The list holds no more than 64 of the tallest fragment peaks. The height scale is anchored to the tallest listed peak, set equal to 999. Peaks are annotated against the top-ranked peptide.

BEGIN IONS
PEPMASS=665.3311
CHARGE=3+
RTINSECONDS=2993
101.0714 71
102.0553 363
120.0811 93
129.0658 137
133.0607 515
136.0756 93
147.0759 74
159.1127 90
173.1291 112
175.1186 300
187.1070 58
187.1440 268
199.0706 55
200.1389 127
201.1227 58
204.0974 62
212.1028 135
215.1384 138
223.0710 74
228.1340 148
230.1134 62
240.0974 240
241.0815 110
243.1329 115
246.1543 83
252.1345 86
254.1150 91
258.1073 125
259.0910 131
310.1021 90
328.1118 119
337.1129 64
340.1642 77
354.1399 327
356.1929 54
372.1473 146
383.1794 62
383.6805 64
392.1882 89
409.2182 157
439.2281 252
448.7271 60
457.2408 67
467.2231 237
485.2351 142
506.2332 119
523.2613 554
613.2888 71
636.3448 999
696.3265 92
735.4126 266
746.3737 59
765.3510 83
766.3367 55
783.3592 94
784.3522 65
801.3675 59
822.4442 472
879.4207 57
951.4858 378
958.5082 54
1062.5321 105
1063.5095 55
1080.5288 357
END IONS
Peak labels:
101.0714	imm Q
102.0553	a1
136.0756	imm Y
159.1127	int(SV-CO)
173.1291	int(SI-CO)
175.1186	y1
187.1070	int(SV)
200.1389	int(NI-CO)
201.1227	int(SI)
215.1384	int(IE-CO)
228.1340	int(NI)
230.1134	a2
240.0974	b2-H2O
241.0815	b2-NH3
243.1329	int(IE)
246.1543	y2
258.1073	b2
259.0910	int(EE)
354.1399	b3-H2O
356.1929	int(QNI)
372.1473	b3
392.1882	y3-NH3
409.2182	y3
457.2408	a4
467.2231	b4-H2O
485.2351	b4
506.2332	y4-NH3
523.2613	y4
613.2888	b5
636.3448	y5
696.3265	b6-H2O
735.4126	y6
746.3737	y13-H2O(2+)
783.3592	b7-H2O
784.3522	b7-NH3
801.3675	b7
822.4442	y7
951.4858	y8
1063.5095	y9-NH3
1080.5288	y9
Top hit: EQNIQTSIEESVLNYAR
ID confidence: near certain
Modifications: none
Formula: C84H136N24O32
Monoisotopic mass: 1992.9752 Da
Precursor error: -1.9 ppm
Backbone bonds with an ion: 14 of 16
Observed mass: 1992.971 Da

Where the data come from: Protease for the digest: trypsin. MS instrument: Q Exactive HF | fragmentation: HCD.